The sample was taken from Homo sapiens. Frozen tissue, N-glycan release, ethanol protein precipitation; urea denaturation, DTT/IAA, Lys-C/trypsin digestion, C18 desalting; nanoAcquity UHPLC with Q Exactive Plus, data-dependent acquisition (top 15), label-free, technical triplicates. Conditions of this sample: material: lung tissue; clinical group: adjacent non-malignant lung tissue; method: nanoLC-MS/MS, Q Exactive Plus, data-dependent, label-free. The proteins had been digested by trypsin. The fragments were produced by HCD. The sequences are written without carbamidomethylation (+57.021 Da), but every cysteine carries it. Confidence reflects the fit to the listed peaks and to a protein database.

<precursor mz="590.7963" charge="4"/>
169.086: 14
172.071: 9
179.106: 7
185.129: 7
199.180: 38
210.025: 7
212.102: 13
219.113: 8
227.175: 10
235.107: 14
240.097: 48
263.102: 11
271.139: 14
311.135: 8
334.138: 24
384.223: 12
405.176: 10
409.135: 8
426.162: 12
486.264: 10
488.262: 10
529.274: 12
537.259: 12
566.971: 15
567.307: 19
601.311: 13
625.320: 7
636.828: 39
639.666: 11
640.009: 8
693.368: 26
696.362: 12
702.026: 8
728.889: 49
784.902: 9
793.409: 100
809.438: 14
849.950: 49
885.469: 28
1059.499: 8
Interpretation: EQADFAIEALAKATYERMFR (90%)
PTMs: none | Theoretical neutral mass: 2359.1631 Da | Bond coverage: 9 of 19 | Protein: Myosin-9 (MYH9, P35579) | Location: 408-427 | Organism: Homo sapiens | Measured neutral mass: 2359.156 Da | Residues the ladder does not order: E1-D4, A13-R20
Assignments: int. AI 185.129; int. FA 219.113; int. DF-CO 235.107; b2-H2O 240.097; int. DF 263.102; b3-H2O 311.135; int. ADF 334.138; int. ADFA 405.176; b4-H2O 426.162; y12^3 486.264; y13^3 529.274; y8^2 537.259; y14^3 566.971; y14^3 M+1 567.307; y9^2 601.311; y10^2 636.828; y16^3 639.666; y11^2 693.368; y12^2 728.889; y13-NH3^2 784.902; y13^2 793.409; y14^2 849.950; y15^2 885.469